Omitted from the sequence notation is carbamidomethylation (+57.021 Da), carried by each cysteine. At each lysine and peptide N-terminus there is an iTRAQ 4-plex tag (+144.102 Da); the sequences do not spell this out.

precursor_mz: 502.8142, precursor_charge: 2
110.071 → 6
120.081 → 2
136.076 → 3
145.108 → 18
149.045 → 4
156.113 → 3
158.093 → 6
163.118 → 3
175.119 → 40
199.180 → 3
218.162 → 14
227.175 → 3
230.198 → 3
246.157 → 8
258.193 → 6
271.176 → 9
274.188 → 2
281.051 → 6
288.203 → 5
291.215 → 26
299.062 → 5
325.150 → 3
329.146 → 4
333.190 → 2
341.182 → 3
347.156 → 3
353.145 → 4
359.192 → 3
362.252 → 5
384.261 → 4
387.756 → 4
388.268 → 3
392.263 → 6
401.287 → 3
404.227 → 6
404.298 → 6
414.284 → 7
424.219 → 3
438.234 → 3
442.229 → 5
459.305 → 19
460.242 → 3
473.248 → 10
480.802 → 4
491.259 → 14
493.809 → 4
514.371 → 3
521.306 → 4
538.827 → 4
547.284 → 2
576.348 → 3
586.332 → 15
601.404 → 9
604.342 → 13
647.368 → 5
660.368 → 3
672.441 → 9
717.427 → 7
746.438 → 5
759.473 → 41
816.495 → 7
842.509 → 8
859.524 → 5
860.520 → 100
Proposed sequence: TSASIILR
Certainty: high, 99%
Chemical formula: C41[13C]3H81N12[15N]O13
Calculated mass: 1003.6148 Da
Precursor mass error: -0.9 ppm
Bonds covered: 7 of 7
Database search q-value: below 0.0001
Observed mass: 1003.614 Da
Peak labels: {"175.119": "y1", "288.203": "y2", "401.287": "y3", "514.371": "y4", "601.404": "y5", "672.441": "y6", "759.473": "y7", "246.157": "b1", "333.190": "b2", "404.227": "b3", "491.259": "b4", "604.342": "b5", "717.427": "b6", "158.093": "y1-NH3", "271.176": "y2-NH3", "384.261": "y3-NH3", "473.248": "b4-H2O", "586.332": "b5-H2O", "218.162": "a1", "576.348": "a5", "493.809": "precursor-H2O^2+", "199.180": "int II-CO", "227.175": "int II", "359.192": "int SASI", "145.108": "tag ion"}

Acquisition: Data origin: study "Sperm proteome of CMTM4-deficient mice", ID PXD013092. The sample derives from Mus musculus. Sample conditions: material: sperm; itraq mix: Cmtm4 knockout and wild type. Cleaved with trypsin. Analysis was carried out on Q Exactive.